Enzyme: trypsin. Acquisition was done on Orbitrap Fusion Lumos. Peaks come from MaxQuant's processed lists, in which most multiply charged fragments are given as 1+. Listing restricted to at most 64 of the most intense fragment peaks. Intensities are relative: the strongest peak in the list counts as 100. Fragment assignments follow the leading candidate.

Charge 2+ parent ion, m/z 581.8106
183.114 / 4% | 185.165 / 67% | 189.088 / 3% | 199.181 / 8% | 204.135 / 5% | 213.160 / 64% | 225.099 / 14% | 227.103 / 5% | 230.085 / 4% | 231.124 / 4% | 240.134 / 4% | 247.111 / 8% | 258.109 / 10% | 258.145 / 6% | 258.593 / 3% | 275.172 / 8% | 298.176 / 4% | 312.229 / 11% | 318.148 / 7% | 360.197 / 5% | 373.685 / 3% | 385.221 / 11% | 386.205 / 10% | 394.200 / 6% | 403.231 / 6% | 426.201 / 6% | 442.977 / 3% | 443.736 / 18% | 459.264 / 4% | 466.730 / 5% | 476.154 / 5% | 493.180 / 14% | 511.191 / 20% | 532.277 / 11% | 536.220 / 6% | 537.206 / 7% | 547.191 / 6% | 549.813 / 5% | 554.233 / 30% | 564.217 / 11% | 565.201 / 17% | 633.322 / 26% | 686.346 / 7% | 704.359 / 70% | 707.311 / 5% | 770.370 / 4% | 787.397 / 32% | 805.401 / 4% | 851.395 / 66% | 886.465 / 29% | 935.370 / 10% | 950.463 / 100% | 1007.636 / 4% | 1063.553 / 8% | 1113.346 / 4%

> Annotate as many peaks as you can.
y2 = 275.172, y3 = 403.231, y4 = 532.277, y5 = 633.322, y6 = 704.359, y7 = 851.395, y7(2+) = 426.201, y8 = 950.463, y9 = 1063.553, b2 = 213.160, b3 = 312.229, b4 = 459.264, y2-NH3 = 258.145, y3-H2O = 385.221, y3-NH3 = 386.205, y6-H2O = 686.346, y7-CH4SO = 787.397, y7-CH4SO(2+) = 394.200, y8-CH4SO = 886.465, y8-H2O(2+) = 466.730, a2 = 185.165, prec-CH4SO(2+) = 549.813, int. VM[+15.9949] = 247.111, int. EQ = 258.109, int. VM[+15.9949]A = 318.148, int. LVM[+15.9949] = 360.197

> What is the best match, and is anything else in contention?
VLVM[+15.9949]ATEQQK (99%)

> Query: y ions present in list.
y2, y3, y4, y5, y6, y7, y8 and y9.